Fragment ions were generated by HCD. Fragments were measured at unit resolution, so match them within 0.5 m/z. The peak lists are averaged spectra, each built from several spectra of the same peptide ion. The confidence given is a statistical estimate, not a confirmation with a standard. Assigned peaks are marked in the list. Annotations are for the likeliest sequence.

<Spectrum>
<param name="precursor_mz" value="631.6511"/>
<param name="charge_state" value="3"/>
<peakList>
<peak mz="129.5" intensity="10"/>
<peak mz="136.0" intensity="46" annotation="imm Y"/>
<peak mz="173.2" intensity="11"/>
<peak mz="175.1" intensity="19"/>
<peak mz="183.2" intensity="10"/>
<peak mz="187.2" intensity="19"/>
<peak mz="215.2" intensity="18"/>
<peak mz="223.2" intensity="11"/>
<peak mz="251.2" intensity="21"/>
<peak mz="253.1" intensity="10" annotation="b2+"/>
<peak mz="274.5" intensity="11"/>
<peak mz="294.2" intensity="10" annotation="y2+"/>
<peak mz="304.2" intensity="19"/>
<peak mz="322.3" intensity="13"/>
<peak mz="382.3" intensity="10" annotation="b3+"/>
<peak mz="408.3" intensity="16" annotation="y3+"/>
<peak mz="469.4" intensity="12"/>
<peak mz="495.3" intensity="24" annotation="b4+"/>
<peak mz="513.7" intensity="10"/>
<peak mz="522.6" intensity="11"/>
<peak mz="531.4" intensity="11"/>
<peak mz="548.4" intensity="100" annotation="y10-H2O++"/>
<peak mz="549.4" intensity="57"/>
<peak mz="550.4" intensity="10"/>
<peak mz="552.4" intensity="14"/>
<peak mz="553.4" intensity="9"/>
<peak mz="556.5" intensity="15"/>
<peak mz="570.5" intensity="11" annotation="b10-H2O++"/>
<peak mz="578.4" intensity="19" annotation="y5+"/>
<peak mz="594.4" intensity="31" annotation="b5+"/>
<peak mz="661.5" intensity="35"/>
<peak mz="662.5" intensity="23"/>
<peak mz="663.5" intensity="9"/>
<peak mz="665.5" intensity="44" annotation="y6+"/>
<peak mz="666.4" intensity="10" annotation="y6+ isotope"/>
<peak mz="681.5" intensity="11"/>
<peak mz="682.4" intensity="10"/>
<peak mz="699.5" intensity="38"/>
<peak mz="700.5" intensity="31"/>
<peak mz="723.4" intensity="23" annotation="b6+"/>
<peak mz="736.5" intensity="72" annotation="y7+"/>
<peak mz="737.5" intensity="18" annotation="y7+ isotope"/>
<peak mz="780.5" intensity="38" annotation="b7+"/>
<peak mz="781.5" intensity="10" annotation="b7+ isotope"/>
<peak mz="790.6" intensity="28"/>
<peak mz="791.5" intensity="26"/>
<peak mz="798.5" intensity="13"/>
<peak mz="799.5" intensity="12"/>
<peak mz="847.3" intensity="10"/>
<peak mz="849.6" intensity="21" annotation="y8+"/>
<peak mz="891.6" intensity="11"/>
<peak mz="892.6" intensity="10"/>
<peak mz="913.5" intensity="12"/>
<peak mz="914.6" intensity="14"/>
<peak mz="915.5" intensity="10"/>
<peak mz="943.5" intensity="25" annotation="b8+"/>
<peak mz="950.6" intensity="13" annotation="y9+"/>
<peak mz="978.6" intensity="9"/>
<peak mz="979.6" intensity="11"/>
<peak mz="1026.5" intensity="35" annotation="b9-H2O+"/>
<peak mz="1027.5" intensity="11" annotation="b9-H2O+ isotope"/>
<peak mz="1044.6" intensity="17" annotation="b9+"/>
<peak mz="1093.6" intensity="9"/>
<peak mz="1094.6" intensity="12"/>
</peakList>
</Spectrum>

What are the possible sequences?
#1 HDELVEGYTIASGLNFK (firm)